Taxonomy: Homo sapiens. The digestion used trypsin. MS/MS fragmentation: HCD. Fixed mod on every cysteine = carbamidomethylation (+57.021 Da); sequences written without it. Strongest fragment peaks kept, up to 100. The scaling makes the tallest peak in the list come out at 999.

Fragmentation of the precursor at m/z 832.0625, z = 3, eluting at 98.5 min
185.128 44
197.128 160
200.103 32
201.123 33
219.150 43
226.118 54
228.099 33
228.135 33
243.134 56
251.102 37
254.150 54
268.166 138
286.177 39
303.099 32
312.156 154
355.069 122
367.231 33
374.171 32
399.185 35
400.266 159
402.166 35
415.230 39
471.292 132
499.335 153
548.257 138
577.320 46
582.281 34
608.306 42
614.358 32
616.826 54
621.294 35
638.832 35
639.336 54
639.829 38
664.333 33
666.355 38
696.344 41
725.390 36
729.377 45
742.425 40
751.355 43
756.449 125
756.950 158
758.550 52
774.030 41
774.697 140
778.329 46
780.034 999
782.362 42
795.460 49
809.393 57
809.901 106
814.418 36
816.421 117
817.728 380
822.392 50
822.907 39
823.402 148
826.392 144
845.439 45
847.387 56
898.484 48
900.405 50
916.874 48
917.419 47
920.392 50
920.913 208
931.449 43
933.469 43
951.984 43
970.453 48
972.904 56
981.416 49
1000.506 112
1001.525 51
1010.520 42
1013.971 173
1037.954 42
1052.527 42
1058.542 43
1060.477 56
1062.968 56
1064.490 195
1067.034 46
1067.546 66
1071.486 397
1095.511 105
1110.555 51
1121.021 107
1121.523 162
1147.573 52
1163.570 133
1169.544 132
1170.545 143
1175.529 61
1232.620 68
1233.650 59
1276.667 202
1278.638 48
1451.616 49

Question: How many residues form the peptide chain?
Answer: The peptide is 21 residues long.

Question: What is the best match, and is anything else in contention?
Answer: [Carbamyl]-LPVDSVFNKFEDEDSDDVPRK (prob. 99%)

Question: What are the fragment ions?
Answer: b2 (254.150), int PVD (312.156), int PVDS (399.185), y3 (400.266), y4 (499.335), y5 (614.358), y20+++ (780.034), b13++ (782.362), y7 (816.421), p-NH3+++ (826.392), y14++ (847.387), y15++ (920.913), y8 (931.449), y16++ (970.453), y17++ (1013.971), y9 (1060.477), y18-NH3++ (1062.968), y18++ (1071.486), y19++ (1121.021), y19++ isotope (1121.523), y20++ (1169.544), y10 (1175.529), y12 (1451.616)